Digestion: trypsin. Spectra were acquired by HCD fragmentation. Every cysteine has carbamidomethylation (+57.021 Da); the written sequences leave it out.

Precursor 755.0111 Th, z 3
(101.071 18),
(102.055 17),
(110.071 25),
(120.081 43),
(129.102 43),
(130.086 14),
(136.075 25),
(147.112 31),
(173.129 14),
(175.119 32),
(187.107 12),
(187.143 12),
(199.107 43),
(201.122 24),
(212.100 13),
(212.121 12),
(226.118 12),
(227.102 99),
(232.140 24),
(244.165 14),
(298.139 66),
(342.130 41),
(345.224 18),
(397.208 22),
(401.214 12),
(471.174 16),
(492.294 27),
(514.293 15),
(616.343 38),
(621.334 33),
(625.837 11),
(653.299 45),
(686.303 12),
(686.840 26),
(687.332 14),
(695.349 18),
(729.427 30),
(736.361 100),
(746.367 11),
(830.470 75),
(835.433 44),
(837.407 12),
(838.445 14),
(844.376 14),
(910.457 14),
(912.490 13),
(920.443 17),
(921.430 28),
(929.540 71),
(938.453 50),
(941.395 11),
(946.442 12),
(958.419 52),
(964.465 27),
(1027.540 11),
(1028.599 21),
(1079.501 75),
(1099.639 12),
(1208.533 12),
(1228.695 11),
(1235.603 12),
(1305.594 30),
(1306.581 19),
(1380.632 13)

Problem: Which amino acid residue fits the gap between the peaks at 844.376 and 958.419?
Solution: The residue matching the gap of 114.043 is asparagine (N), residue mass 114.043.

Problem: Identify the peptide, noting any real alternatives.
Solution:
* DKNAQESANPEDEVDEFLGR: 0.99

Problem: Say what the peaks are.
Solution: y(6) 736.361, b(2)-NH3 227.102, y(9) 1079.501, b(9) 958.419, y(11) 2+ 653.299, y(7) 835.433, Imm-F 120.081, int. PED 342.130, y(5) 621.334, y(1) 175.119, y(11) 1305.594, y(8) 964.465, y(4) 492.294, y(2) 232.140, y(11) iso1 1306.581, Imm-Q 101.071, y(3) 345.224, Imm-E 102.055, int. PEDE 471.174, b(8) 844.376, int. NP 212.100, y(10) 1208.533, b(6) 686.303, b(2)-H2O 226.118, b(9)-NH3 941.395
Another precursor seems to contribute: VLNGPDGEGVPEAVVTLNNQIK (3+), giving y(1) 147.112, y(5) 616.343, y(6) 729.427, y(7) 830.470, y(8) 929.540, b(10) 938.453, y(9) 1028.599, y(10) 1099.639, y(11) 1228.695, b(13) 1235.603